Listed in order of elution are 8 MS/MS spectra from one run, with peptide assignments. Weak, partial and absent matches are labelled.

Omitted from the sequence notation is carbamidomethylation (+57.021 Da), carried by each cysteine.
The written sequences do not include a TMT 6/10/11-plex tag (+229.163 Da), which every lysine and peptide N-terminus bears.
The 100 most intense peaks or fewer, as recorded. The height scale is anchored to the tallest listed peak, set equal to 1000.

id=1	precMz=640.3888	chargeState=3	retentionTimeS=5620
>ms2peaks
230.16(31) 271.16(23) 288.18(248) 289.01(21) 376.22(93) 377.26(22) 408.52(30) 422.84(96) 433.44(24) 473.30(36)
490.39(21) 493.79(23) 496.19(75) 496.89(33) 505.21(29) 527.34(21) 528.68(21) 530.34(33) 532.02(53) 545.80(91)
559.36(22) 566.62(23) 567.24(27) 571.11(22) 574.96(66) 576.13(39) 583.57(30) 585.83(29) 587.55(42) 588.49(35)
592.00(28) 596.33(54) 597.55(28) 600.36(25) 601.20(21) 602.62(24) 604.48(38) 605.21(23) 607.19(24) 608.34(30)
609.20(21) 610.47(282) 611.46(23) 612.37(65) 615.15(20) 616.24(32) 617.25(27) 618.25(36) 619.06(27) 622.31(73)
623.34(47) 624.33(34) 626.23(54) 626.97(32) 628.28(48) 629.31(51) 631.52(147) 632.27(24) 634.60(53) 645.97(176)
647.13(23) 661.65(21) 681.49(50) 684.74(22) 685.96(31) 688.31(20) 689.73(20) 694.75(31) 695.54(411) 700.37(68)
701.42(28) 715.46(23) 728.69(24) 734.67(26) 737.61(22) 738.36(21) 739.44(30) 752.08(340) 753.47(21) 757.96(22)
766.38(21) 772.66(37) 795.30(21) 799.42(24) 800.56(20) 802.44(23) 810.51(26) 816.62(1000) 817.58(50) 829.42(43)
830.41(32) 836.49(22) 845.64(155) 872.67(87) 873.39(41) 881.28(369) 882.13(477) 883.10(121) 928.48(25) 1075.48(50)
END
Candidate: no confident match

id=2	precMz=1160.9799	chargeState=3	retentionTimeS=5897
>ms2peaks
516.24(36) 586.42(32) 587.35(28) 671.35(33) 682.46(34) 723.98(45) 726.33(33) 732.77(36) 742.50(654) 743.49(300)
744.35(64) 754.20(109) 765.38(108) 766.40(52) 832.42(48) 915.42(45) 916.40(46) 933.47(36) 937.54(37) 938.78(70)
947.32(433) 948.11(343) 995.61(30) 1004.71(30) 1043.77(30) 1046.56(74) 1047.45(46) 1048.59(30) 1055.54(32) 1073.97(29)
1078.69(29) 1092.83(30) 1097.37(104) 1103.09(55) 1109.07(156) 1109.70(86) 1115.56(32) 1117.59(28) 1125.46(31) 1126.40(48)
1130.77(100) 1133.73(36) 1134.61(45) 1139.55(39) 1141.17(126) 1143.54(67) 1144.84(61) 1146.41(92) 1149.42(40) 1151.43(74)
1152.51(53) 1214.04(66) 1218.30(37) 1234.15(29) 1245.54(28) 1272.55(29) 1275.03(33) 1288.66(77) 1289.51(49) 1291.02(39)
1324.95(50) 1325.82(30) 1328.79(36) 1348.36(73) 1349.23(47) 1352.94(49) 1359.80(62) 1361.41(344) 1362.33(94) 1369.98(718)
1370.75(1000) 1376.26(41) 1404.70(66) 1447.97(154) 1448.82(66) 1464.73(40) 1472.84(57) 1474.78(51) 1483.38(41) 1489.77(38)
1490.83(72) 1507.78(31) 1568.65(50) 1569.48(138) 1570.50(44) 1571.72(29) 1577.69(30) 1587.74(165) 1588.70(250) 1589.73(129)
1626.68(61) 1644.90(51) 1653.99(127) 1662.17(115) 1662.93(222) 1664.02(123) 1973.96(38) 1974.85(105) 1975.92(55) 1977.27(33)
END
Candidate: DGNASGTTLLEALDCILPPTRPTDKPLR as its M+1 isotope [speculative, 25%]
Explained peaks:
- y4, 742.50
- y7, 1055.54
- y11^2+, 754.20
- y14^2+, 947.32
- y15^2+, 1004.71
- y21^2+, 1324.95
- b3, 516.24
- b7, 832.42
- b8, 933.47
- b9, 1046.56
- b11, 1288.66
- b12, 1359.80
- b13, 1472.84
- b14, 1587.74
- b17, 1973.96
- b24^2+, 1369.98
- b8-18, 915.42
- b8-17, 916.40
- y4 M+1, 743.49
- b9 M+1, 1047.45
- b11 M+1, 1289.51

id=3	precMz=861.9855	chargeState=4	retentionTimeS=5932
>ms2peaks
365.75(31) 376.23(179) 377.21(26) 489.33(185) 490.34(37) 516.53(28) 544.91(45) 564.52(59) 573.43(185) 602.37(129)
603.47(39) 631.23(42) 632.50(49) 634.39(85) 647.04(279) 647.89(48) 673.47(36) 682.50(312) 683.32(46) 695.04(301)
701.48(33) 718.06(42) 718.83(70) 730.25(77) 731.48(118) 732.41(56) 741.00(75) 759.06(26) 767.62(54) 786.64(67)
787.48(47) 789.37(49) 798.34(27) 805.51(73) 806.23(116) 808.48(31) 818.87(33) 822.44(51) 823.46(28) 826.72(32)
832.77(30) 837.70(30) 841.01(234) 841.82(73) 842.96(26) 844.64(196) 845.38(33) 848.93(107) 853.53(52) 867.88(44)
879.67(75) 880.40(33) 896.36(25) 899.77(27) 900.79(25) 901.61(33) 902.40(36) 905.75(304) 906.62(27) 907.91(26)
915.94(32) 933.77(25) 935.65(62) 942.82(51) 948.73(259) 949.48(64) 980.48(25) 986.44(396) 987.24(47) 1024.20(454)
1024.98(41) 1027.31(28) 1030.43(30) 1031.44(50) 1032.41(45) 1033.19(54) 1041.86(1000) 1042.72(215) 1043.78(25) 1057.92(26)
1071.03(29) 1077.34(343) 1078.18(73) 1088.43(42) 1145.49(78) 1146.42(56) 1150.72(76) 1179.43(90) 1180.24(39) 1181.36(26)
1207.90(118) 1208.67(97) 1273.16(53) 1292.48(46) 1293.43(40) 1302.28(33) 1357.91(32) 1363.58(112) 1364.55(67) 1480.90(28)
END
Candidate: DATNVGDEGGFAPNILENKE(me)GLELLK [tentative, 45%] / DATNVGDEGGFAPNILE(me)NKEGLELLK [tentative, 40%]
The peaks do not settle the modification site.
Species: Homo sapiens
Explained peaks (top candidate):
- y1, 376.23
- y2, 489.33
- y3, 602.37
- y4, 731.48
- y6, 901.61
- y14^2+, 1041.86
- y14^3+, 695.04
- y15^2+, 1077.34
- y16^2+, 1150.72
- y17^2+, 1179.43
- y18^2+, 1207.90
- b4, 631.23
- b7, 902.40
- b8, 1031.44
- b9, 1088.43
- b10, 1145.49
- b10^2+, 573.43
- b11, 1292.48
- b11^2+, 647.04
- b12, 1363.58
- b12^2+, 682.50
- y5 or b15^2+, 844.64
- y1 M+1, 377.21
- y2 M+1, 490.34
- y3 M+1, 603.47
- y4 M+1, 732.41
- b10 M+1, 1146.42
- b11 M+1, 1293.43
- b12 M+1, 1364.55

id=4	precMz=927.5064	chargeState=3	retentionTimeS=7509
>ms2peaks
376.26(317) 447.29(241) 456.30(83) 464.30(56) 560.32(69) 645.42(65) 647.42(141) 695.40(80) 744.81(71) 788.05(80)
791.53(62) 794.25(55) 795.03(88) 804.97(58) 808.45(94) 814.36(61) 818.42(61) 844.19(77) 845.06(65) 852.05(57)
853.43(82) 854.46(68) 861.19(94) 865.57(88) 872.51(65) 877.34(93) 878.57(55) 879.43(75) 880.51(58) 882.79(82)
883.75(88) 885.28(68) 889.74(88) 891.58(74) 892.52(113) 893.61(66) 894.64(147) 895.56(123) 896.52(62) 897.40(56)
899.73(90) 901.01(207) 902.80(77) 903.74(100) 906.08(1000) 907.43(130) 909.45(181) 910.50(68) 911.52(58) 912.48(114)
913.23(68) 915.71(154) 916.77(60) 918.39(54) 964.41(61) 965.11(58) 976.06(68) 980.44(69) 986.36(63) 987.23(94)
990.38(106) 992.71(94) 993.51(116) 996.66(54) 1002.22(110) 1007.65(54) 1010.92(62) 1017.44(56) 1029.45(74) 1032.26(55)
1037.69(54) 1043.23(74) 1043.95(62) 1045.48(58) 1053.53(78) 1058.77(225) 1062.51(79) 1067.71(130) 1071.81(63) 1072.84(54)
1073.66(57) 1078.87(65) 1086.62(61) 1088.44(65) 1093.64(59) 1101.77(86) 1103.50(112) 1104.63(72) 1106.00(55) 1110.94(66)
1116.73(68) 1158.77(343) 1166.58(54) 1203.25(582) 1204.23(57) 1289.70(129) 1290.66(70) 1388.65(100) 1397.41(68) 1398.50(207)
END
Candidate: YAPTEAQLN(deam)AVDALIDSMSLAK [fair, 70%] / YAPTEAQ(deam)LNAVDALIDSMSLAK [speculative, 20%]
The peaks do not settle the modification site.
Species: Homo sapiens
Explained peaks (top candidate):
- y1, 376.26
- y2, 447.29
- y3, 560.32
- y4, 647.42
- y6, 865.57
- y7, 980.44
- y8, 1093.64
- b2, 464.30
- b5, 791.53
- b7, 990.38
- b8, 1103.50
- b10, 1289.70
- b11, 1388.65
- b13^2+, 788.05
- b15^2+, 901.01
- b17^2+, 1002.22
- b18^2+, 1067.71
- b21^2+, 1203.25
- b18-18^2+, 1058.77
- b20-18^2+ or y20^2+, 1158.77
- b8 M+1, 1104.63
- b10 M+1, 1290.66

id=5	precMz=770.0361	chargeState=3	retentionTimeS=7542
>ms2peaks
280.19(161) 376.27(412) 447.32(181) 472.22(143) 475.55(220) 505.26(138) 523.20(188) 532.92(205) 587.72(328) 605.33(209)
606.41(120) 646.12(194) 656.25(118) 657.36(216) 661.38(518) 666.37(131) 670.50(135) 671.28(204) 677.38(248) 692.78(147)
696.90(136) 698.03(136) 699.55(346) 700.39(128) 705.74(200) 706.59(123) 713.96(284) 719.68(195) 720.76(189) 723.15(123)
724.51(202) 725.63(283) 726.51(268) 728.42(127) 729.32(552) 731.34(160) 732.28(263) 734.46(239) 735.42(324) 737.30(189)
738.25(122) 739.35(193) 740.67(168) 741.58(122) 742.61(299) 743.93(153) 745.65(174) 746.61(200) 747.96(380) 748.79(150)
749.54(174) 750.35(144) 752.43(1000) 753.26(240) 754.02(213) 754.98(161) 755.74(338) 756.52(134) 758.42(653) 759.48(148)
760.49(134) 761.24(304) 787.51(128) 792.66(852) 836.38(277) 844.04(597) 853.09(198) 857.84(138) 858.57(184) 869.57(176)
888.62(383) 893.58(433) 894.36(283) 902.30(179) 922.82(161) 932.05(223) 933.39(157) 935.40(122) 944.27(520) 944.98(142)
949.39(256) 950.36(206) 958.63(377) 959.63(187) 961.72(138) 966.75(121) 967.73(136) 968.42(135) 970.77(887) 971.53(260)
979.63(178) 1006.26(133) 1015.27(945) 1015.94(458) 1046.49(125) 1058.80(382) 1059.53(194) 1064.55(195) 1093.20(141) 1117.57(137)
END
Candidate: LCYVALDFENEMATAASSS [good, 90%]
Formula: C96[13C]4H155N22[15N]O35S2; Share of listed intensity explained: 19%; Termini: one end was not made by the enzyme; Stretches of unproven order: L1-Y3, V4-A5, F8-E9, N10-E11, M12-A13
Explained peaks:
- y3, 280.19
- y6, 523.20
- y10, 968.42
- b3, 666.37
- b5, 836.38
- b6, 949.39
- b7, 1064.55
- b11^2+, 792.66
- b13^2+, 893.58
- b14^2+, 944.27
- b15^2+, 979.63
- b16^2+, 1015.27
- b17^2+, 1058.80

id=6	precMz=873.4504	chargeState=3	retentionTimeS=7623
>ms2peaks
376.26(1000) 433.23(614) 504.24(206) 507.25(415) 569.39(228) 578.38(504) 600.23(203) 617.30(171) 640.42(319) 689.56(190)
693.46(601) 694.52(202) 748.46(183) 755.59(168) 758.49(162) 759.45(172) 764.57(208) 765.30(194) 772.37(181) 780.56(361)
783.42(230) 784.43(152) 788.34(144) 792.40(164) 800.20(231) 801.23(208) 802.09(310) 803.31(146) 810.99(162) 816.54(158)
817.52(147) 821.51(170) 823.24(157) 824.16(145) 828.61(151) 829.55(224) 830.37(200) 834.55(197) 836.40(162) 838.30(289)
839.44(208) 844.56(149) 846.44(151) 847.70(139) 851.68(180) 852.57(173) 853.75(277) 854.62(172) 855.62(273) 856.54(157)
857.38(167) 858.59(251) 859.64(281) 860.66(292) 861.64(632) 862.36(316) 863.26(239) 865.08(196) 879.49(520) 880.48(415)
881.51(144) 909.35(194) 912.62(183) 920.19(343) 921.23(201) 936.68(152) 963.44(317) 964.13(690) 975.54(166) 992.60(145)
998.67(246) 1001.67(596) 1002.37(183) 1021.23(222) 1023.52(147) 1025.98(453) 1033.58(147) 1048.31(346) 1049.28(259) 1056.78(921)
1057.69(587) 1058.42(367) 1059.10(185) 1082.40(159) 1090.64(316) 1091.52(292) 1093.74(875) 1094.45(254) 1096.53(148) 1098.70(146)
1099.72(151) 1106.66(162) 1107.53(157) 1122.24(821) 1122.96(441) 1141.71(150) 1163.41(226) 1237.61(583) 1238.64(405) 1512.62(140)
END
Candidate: LLLAGYDDFNCN(deam)IWDAMK [tentative, 55%] / LLLAGYDDFN(deam)CNIWDAMK [tentative, 40%]
The peaks do not settle the modification site.
Species: Homo sapiens
Explained peaks (top candidate):
- y1, 376.26
- y2, 507.25
- y3, 578.38
- y4, 693.46
- y5, 879.49
- y6, 992.60
- y7, 1107.53
- b3, 569.39
- b4, 640.42
- b7, 975.54
- b8, 1090.64
- b9, 1237.61
- b14^2+, 963.44
- b15^2+, 1021.23
- b16^2+, 1056.78
- b17^2+, 1122.24
- b13-18^2+, 861.64
- y4 M+1, 694.52
- b9 M+1, 1238.64

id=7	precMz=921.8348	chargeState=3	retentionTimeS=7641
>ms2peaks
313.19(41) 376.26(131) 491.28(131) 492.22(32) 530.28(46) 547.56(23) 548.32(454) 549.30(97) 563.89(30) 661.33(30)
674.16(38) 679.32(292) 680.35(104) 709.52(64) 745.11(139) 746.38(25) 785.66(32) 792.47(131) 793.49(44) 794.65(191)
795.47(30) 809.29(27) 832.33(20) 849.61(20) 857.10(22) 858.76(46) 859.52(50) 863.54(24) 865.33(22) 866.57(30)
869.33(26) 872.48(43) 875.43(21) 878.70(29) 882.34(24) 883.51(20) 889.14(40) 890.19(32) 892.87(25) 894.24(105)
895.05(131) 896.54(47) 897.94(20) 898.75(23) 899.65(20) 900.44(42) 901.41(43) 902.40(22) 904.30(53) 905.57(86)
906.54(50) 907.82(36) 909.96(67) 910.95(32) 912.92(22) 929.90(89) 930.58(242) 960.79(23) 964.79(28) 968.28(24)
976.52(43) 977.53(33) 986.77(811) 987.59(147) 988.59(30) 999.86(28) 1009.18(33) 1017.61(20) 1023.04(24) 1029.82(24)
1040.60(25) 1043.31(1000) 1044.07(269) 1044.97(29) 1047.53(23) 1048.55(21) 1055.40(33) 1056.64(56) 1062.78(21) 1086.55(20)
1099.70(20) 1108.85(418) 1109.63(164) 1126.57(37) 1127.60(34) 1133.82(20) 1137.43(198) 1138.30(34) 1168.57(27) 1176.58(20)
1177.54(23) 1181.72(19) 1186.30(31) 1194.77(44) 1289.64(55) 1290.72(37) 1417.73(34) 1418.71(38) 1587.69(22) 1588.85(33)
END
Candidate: SIN(deam)PDEAVAYGAAVQAAILMGDK [fair, 70%] / SINPDEAVAYGAAVQ(deam)AAILMGDK [speculative, 25%]
The peaks do not settle the modification site.
Explained peaks (top candidate):
- y1, 376.26
- y2, 491.28
- y3, 548.32
- y4, 679.32
- y5, 792.47
- y6, 905.57
- y7, 976.52
- y8, 1047.53
- b8, 1056.64
- b12, 1418.71
- b13^2+, 745.11
- b14, 1588.85
- b14^2+, 794.65
- b16^2+, 894.24
- b17^2+, 929.90
- b18^2+, 986.77
- b19^2+, 1043.31
- b20^2+, 1108.85
- b21^2+, 1137.43
- y3-18, 530.28
- y4-18, 661.33
- y2 M+1, 492.22
- y3 M+1, 549.30
- y4 M+1, 680.35
- y5 M+1, 793.49
- y6 M+1, 906.54

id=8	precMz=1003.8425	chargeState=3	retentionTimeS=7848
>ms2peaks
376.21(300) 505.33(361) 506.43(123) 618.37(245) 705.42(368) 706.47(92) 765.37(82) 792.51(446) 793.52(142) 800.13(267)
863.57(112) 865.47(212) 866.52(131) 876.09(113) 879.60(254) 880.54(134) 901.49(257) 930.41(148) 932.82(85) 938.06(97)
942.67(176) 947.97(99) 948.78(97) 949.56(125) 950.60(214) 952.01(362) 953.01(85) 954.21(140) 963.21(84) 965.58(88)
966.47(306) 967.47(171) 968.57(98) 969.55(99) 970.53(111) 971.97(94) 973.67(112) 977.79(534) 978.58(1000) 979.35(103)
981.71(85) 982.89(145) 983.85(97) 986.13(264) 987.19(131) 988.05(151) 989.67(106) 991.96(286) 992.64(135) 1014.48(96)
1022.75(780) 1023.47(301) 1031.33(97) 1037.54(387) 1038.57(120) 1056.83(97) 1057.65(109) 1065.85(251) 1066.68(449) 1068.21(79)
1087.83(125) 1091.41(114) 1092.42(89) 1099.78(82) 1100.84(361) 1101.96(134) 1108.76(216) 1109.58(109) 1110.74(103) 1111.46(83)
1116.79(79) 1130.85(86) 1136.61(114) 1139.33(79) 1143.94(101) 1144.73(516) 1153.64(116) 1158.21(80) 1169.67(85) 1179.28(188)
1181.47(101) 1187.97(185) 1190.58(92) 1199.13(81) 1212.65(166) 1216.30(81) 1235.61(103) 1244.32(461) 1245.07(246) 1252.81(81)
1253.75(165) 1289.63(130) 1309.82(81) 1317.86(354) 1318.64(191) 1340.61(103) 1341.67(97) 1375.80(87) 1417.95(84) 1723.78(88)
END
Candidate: LCYVALDFEQ(deam)EMATAASSSSLEK [fair, 70%]
Explained peaks:
- y1, 376.21
- y2, 505.33
- y3, 618.37
- y4, 705.42
- y5, 792.51
- y6, 879.60
- y7, 966.47
- y8, 1037.54
- y9, 1108.76
- y16^2+, 973.67
- y17^2+, 1031.33
- y18^2+, 1087.83
- b4, 765.37
- b6, 949.56
- b9, 1340.61
- b11^2+, 800.13
- b12^2+, 865.47
- b16^2+, 1022.75
- b22^2+, 1317.86
- b14-18^2+, 942.67
- b18-18^2+, 1100.84
- b21-18^2+, 1244.32
- y2 M+1, 506.43
- y5 M+1, 793.52
- y6 M+1, 880.54
- y7 M+1, 967.47
- y8 M+1, 1038.57
- b9 M+1, 1341.67

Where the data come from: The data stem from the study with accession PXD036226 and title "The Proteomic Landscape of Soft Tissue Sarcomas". Organism of origin: Homo sapiens. Proteins were proteolysed with trypsin. Instrument: Orbitrap Fusion Lumos (fragmentation by CID). Expect fragment mass errors of up to 0.5 m/z.